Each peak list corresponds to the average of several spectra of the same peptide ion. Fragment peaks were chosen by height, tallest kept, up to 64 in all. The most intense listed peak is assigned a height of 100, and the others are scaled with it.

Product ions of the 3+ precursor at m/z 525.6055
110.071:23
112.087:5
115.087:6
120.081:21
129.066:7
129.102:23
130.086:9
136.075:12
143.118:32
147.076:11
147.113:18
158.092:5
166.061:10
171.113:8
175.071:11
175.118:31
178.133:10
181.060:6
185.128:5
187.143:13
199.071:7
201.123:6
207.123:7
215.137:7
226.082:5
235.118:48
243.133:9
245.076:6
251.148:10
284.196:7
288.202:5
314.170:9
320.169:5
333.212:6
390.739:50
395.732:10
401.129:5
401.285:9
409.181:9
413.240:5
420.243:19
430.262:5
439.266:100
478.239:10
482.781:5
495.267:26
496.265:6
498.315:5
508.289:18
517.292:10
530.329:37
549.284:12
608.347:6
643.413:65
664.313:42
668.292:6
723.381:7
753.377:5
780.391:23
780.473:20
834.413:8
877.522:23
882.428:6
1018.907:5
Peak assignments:
ion	m/z
y1 +K	147.113
y3 +SV	333.212
y4 +S	420.243
y5 +E	549.284
y6 +D	664.313
y8 +GI	834.413
y13^2+	723.381
y1-H2O	129.102
y1-NH3	130.086
b2-H2O	226.082
b4-H2O	495.267
b5-H2O	608.347
b7-H2O	780.391
immonium R-NH3	112.087
b4-H2O isotope	496.265
Assignment: ENLRLN[+0.9840]GIDESSVK
Confidence: 95%
Formula: C65H111N19O26; Organism: Escherichia coli; Residues whose order the peaks leave open: N2-N6, G7-I8, S12-V13

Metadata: The sample analysed here came from Escherichia coli. Ions fragmented via HCD.